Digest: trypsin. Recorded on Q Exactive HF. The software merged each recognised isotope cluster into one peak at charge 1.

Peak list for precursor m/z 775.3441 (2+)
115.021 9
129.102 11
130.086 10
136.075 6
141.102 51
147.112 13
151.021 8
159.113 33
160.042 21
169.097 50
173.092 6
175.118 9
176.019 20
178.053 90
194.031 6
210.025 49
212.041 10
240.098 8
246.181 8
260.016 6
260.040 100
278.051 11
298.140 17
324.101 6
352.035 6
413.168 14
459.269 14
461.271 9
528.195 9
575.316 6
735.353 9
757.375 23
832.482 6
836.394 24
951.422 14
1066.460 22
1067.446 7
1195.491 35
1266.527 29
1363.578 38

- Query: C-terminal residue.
  Lysine (K)

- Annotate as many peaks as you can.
  y1-H2O at 129.10 | y1-NH3 at 130.09 | y1 at 147.11 | a2 at 159.11 | b2-H2O at 169.10 | y2 at 246.18 | int(PAE) at 298.14 | int(PAED) at 413.17 | y4 at 461.27 | int(PAEDD) at 528.20 | y5 at 575.32 | y6 at 735.35 | y7 at 836.39 | y8 at 951.42 | y10 at 1195.49 | y11 at 1266.53 | y12 at 1363.58

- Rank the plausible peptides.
  * SVPAEDDTC[+57.0215]NSQVK	0.99

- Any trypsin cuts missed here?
  None were missed.